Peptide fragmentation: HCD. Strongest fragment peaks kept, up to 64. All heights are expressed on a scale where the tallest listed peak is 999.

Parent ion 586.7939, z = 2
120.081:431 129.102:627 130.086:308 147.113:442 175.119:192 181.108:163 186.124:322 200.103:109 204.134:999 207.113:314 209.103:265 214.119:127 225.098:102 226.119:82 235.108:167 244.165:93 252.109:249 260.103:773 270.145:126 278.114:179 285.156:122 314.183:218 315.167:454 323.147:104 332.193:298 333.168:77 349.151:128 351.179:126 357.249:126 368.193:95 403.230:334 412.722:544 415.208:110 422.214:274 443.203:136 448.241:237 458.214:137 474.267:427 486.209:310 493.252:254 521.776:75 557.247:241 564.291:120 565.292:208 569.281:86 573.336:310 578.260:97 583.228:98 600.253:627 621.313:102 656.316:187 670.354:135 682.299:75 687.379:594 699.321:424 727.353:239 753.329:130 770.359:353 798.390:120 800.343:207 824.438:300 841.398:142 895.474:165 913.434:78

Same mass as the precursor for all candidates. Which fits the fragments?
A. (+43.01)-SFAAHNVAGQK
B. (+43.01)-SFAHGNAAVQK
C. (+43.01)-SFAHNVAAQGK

Answer: C, (+43.01)-SFAHNVAAQGK. Matched b and y ion counts: 13 for A, 10 for B and 19 for C.

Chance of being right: 99%
Fragment assignments:
120.081 → imm F
129.102 → y1-H2O
130.086 → y1-NH3
147.113 → y1
181.108 → int(AH-CO)
186.124 → y2-H2O
200.103 → int(AQ)
204.134 → y2
209.103 → int(AH)
214.119 → int(NV)
252.109 → int(HN)
260.103 → b2-H2O
278.114 → b2
285.156 → int(NVA)
314.183 → y3-H2O
315.167 → y3-NH3
323.147 → int(AHN)
332.193 → y3
349.151 → b3
351.179 → int(HNV)
403.230 → y4
412.722 → y8^2+
422.214 → int(AHNV)
448.241 → y9^2+
458.214 → a4
474.267 → y5
486.209 → b4
521.776 → y10^2+
573.336 → y6
583.228 → b5-NH3
600.253 → b5
670.354 → y7-NH3
682.299 → b6-NH3
687.379 → y7
699.321 → b6
753.329 → b7-NH3
770.359 → b7
824.438 → y8
841.398 → b8
895.474 → y9